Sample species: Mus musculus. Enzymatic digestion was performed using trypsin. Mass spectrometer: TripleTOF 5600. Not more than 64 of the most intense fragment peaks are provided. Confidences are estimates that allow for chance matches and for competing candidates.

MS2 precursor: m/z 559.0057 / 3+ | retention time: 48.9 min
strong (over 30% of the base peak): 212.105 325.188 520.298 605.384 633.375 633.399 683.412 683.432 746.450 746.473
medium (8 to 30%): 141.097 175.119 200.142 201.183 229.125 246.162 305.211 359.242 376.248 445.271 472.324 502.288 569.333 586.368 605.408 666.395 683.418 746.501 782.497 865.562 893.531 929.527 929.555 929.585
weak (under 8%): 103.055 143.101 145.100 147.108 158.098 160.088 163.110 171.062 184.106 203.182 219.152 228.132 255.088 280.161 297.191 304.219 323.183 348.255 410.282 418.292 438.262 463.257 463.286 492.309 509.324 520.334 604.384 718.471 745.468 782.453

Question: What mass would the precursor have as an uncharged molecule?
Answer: 1673.995 Da, the result of (m/z minus 1.00728) times 3.

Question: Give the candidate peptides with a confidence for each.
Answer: [iTRAQ8plex]-ASGLLFVPNILAR (99%)

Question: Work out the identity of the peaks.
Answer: y1 at 175.119; y3 at 359.242; y4 at 472.324; y5 at 586.368; y6 at 683.418; y7 at 782.497; y8 at 929.555; b1 at 376.248; b2 at 463.286; b3 at 520.298; b4 at 633.399; b5 at 746.473; b6 at 893.531; y2-NH3 at 229.125; y5-NH3 at 569.333; y6-NH3 at 666.395; b2-H2O at 445.271; b3-H2O at 502.288; a1 at 348.255; a3 at 492.309; PNI internal at 325.188; cleaved tag at 305.211

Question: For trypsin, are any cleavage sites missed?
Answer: Missed cleavages: none.

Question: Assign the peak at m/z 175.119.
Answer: Ion: y1. m/z: 175.119. Corresponds to the last residue (R), charge 1+.